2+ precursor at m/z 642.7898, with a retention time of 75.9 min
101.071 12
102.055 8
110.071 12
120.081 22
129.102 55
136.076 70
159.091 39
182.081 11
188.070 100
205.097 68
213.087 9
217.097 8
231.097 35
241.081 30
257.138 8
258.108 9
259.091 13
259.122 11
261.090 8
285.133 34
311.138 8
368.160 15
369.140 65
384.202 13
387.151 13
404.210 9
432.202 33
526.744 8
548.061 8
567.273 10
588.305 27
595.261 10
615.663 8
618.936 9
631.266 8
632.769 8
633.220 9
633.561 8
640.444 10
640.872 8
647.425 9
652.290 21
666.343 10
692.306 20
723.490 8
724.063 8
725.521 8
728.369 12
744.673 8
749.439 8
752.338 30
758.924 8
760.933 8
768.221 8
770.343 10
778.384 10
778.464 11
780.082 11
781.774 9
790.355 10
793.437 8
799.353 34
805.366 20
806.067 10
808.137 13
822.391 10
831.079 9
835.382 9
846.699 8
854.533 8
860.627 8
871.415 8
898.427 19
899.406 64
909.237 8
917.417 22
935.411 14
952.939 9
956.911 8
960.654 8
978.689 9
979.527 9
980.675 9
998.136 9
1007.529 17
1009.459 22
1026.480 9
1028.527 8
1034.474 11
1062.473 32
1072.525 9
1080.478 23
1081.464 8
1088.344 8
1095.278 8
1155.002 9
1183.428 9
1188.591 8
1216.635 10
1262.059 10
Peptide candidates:
1) EEQVFHFYW 99%
Modified residues: none | Formula: C64H77N13O16 | Share of listed intensity explained: 49% | Bond coverage: 7 of 8 | Source protein: DNA polymerase alpha catalytic subunit (POLA1, P09884) | Species: Homo sapiens
Peak assignments:
101.071,Imm-Q
102.055,a1
110.071,Imm-H
120.081,Imm-F
136.076,Imm-Y
159.091,Imm-W
205.097,y1
231.097,a2
241.081,b2-H2O
257.138,internal FH-CO
258.108,internal EQ
259.091,b2
285.133,internal FH
311.138,internal FY
368.160,y2
369.140,b3-H2O
384.202,internal VFH
387.151,b3
432.202,internal FHF
652.290,y4
752.338,b6-H2O
770.343,b6
799.353,y5
898.427,y6
899.406,b7-H2O
917.417,b7
1009.459,y7-NH3
1026.480,y7
1062.473,b8-H2O
1080.478,b8

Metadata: Biological source: Homo sapiens. The sample: strain: C8166; material: T cell line cells; treatment: uninfected; extract: HLA class I-bound peptides (W6/32 immunoprecipitation). Sample preparation did not include digestion with a protease. Note that the instrument was Orbitrap Fusion Lumos.